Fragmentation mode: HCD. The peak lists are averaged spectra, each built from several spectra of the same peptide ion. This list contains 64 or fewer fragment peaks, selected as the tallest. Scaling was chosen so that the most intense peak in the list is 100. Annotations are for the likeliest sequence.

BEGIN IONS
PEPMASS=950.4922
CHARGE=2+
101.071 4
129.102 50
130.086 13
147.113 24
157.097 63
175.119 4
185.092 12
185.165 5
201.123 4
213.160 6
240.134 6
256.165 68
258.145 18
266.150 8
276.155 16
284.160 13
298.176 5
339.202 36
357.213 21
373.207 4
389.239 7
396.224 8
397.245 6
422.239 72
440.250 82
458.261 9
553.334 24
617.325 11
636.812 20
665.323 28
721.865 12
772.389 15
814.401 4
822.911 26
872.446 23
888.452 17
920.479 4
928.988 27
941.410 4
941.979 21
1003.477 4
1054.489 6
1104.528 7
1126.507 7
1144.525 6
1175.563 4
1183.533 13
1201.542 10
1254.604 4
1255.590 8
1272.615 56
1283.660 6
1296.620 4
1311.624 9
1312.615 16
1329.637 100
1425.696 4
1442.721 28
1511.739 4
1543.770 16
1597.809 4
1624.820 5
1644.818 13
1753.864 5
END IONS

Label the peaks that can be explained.
129.10 a1; 130.09 y1-NH3; 147.11 y1; 157.10 b1; 201.12 VT internal; 256.17 b2; 258.15 y2-H2O; 276.16 y2; 339.20 b3-H2O; 357.21 b3; 373.21 TTLG internal; 389.24 y3; 440.25 b4-H2O; 458.26 b4; 553.33 b5-H2O; 617.33 y5; 636.81 y11++; 665.32 y12++; 721.87 y13++; 772.39 y14++; 814.40 y15-NH3++; 822.91 y15++; 872.45 y16++; 888.45 y7; 941.98 precursor-NH3++; 1003.48 y8; 1104.53 y9; 1175.56 y10; 1254.60 y11-H2O; 1255.59 y11-NH3; 1272.62 y11; 1283.66 b12; 1311.62 y12-H2O; 1312.62 y12-NH3; 1329.64 y12; 1425.70 y13-NH3; 1442.72 y13; 1511.74 b14; 1543.77 y14; 1624.82 b15; 1644.82 y15; 1753.86 b16

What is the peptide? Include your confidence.
1. [Carbamyl]-IVTTLGPATDRDNNLEK, probability 99%